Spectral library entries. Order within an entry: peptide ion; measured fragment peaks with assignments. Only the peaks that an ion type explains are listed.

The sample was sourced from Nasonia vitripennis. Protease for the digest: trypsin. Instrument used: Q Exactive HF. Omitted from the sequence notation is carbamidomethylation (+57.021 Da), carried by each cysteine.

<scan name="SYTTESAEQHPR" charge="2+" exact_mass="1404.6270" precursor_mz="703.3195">
<ms2>
  <p mass="223.108" intensity="100" assignment="a2"/>
  <p mass="824.401" intensity="77" assignment="y7"/>
  <p mass="272.172" intensity="63" assignment="y2"/>
  <p mass="251.102" intensity="50" assignment="b2"/>
  <p mass="1054.492" intensity="49" assignment="y9"/>
  <p mass="953.442" intensity="49" assignment="y8"/>
  <p mass="1155.538" intensity="42" assignment="y10"/>
  <p mass="737.369" intensity="32" assignment="y6"/>
  <p mass="578.273" intensity="25" assignment="y10++"/>
  <p mass="666.330" intensity="23" assignment="y5"/>
  <p mass="537.292" intensity="22" assignment="y4"/>
  <p mass="185.092" intensity="17" assignment="internal-TT-H2O"/>
  <p mass="435.188" intensity="17" assignment="b4-H2O"/>
  <p mass="409.233" intensity="17" assignment="y3"/>
  <p mass="352.150" intensity="16" assignment="b3"/>
  <p mass="175.120" intensity="14" assignment="y1"/>
  <p mass="203.103" intensity="12" assignment="internal-TT"/>
  <p mass="527.746" intensity="10" assignment="y9++"/>
  <p mass="694.818" intensity="10" assignment="prec-H2O++ isotope"/>
  <p mass="334.139" intensity="10" assignment="b3-H2O"/>
  <p mass="694.321" intensity="7" assignment="prec-H2O++"/>
  <p mass="136.076" intensity="7" assignment="imm Y"/>
  <p mass="935.426" intensity="4" assignment="y8-H2O"/>
  <p mass="231.097" intensity="4" assignment="internal-TE"/>
  <p mass="1036.476" intensity="4" assignment="y9-H2O"/>
  <p mass="936.418" intensity="3" assignment="y8-NH3"/>
  <p mass="1134.463" intensity="3" assignment="b10"/>
  <p mass="564.232" intensity="3" assignment="b5-H2O"/>
  <p mass="468.221" intensity="3" assignment="y8-H2O++"/>
  <p mass="1116.451" intensity="2" assignment="b10-H2O"/>
  <p mass="807.370" intensity="2" assignment="y7-NH3"/>
  <p mass="477.224" intensity="2" assignment="y8++"/>
  <p mass="520.259" intensity="2" assignment="y4-NH3"/>
</ms2>
</scan>
Assignment confidence: secure

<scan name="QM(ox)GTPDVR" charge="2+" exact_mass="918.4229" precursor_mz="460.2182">
<ms2>
  <p mass="274.187" intensity="100" assignment="y2"/>
  <p mass="486.266" intensity="36" assignment="y4"/>
  <p mass="451.212" intensity="27" assignment="prec-H2O++"/>
  <p mass="175.119" intensity="26" assignment="y1"/>
  <p mass="644.333" intensity="23" assignment="y6"/>
  <p mass="259.074" intensity="21" assignment="b2-NH3"/>
  <p mass="628.238" intensity="15" assignment="b6-H2O"/>
  <p mass="72.081" intensity="11" assignment="imm V"/>
  <p mass="70.066" intensity="11" assignment="imm P"/>
  <p mass="417.141" intensity="8" assignment="b4-NH3"/>
  <p mass="243.636" intensity="7" assignment="y4++"/>
  <p mass="101.071" intensity="7" assignment="a1"/>
  <p mass="84.045" intensity="6" assignment="imm Q-NH3"/>
  <p mass="316.095" intensity="6" assignment="b3-NH3"/>
  <p mass="131.081" intensity="5" assignment="internal-GT-CO"/>
  <p mass="626.322" intensity="5" assignment="y6-H2O"/>
  <p mass="159.076" intensity="4" assignment="internal-GT"/>
  <p mass="158.092" intensity="4" assignment="y1-NH3"/>
  <p mass="257.160" intensity="4" assignment="y2-NH3"/>
  <p mass="276.100" intensity="4" assignment="b2"/>
  <p mass="88.040" intensity="3" assignment="imm D"/>
  <p mass="74.061" intensity="2" assignment="imm T"/>
  <p mass="258.091" intensity="2" assignment="b2-H2O"/>
  <p mass="112.087" intensity="2" assignment="imm R-NH3"/>
  <p mass="389.211" intensity="2" assignment="y3"/>
  <p mass="212.102" intensity="1" assignment="b2-CH4SO"/>
  <p mass="416.159" intensity="1" assignment="b4-H2O"/>
  <p mass="313.667" intensity="1" assignment="y6-H2O++"/>
  <p mass="469.242" intensity="1" assignment="y4-NH3"/>
</ms2>
</scan>
Assignment confidence: secure

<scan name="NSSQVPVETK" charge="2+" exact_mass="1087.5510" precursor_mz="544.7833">
<ms2>
  <p mass="573.324" intensity="100" assignment="y5"/>
  <p mass="129.102" intensity="68" assignment="y1-H2O"/>
  <p mass="147.112" intensity="45" assignment="y1"/>
  <p mass="84.081" intensity="42" assignment="imm K-NH3"/>
  <p mass="202.082" intensity="37" assignment="b2"/>
  <p mass="174.087" intensity="33" assignment="a2"/>
  <p mass="887.484" intensity="23" assignment="y8"/>
  <p mass="672.389" intensity="23" assignment="y6"/>
  <p mass="130.086" intensity="17" assignment="y1-NH3"/>
  <p mass="87.056" intensity="16" assignment="a1"/>
  <p mass="248.159" intensity="13" assignment="y2"/>
  <p mass="101.071" intensity="13" assignment="imm Q"/>
  <p mass="326.171" intensity="13" assignment="internal-PVE"/>
  <p mass="444.241" intensity="13" assignment="y8++"/>
  <p mass="102.055" intensity="12" assignment="imm E"/>
  <p mass="377.200" intensity="9" assignment="y3"/>
  <p mass="417.176" intensity="5" assignment="b4"/>
  <p mass="271.103" intensity="5" assignment="b3-H2O"/>
  <p mass="427.216" intensity="5" assignment="internal-PVET"/>
  <p mass="84.045" intensity="5" assignment="imm E-H2O"/>
  <p mass="399.161" intensity="5" assignment="b4-H2O"/>
  <p mass="783.424" intensity="5" assignment="y7-NH3"/>
  <p mass="800.436" intensity="4" assignment="y7"/>
  <p mass="535.772" intensity="4" assignment="prec-H2O++"/>
  <p mass="315.165" intensity="4" assignment="internal-SQV"/>
  <p mass="287.164" intensity="3" assignment="y5++"/>
  <p mass="498.228" intensity="3" assignment="b5-H2O"/>
</ms2>
</scan>
Assignment confidence: secure

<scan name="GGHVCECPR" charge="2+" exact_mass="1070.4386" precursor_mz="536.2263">
<ms2>
  <p mass="252.109" intensity="100" assignment="b3"/>
  <p mass="721.275" intensity="97" assignment="y5"/>
  <p mass="820.344" intensity="69" assignment="y6"/>
  <p mass="110.071" intensity="63" assignment="imm H"/>
  <p mass="479.207" intensity="41" assignment="y7++"/>
  <p mass="234.098" intensity="25" assignment="b3-H2O"/>
  <p mass="323.180" intensity="19" assignment="a4"/>
  <p mass="351.176" intensity="16" assignment="b4"/>
  <p mass="432.201" intensity="14" assignment="y3"/>
  <p mass="175.119" intensity="12" assignment="y1"/>
  <p mass="561.247" intensity="11" assignment="y4"/>
  <p mass="224.114" intensity="6" assignment="a3"/>
  <p mass="272.171" intensity="6" assignment="y2"/>
  <p mass="255.146" intensity="5" assignment="y2-NH3"/>
  <p mass="129.113" intensity="4" assignment="imm R"/>
  <p mass="507.709" intensity="4" assignment="y8++"/>
  <p mass="157.107" intensity="3" assignment="y1-H2O"/>
</ms2>
</scan>
Assignment confidence: secure